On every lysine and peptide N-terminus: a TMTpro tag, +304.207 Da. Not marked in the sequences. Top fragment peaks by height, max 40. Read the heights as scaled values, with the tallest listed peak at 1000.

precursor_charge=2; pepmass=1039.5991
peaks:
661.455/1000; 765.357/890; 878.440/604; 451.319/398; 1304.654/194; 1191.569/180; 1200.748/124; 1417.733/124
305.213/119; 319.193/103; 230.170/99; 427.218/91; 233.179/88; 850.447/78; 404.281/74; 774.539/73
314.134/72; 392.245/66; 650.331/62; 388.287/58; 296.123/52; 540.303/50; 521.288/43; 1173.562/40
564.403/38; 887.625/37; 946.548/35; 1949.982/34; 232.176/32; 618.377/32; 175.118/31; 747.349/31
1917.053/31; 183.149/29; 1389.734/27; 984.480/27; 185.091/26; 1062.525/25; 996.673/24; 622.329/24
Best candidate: SEEDIPSELIPLK [near certain, 99%]
PTMs: only the fixed ones; Elemental formula: C81[13C]14H158N16[15N]4O30; Calculated monoisotopic mass: 2077.1804 Da; Share of listed intensity explained: 87%; Bond coverage: 11 of 12; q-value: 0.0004; Protein: Coagulation factor V (F5, O88783); Residues: 903-915; Precursor neutral mass: 2077.184 Da
Peak annotations: y1 (451.319) | y2 (564.403) | y3 (661.455) | y4 (774.539) | y5 (887.625) | y8 (1200.748) | b1 (392.245) | b2 (521.288) | b3 (650.331) | b4 (765.357) | b5 (878.440) | b7 (1062.525) | b8 (1191.569) | b9 (1304.654) | b10 (1417.733) | b4-H2O (747.349) | b8-H2O (1173.562) | a3 (622.329) | a5 (850.447) | a10 (1389.734) | int PS (185.091) | int PSE-H2O (296.123) | int PSE (314.134) | int IPSE (427.218) | int PSELI (540.303) | whole tag (305.213)

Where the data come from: In terms of species, the sample is from Mus musculus. Proteins were cut into peptides with trypsin. The instrument used was Orbitrap Fusion Lumos.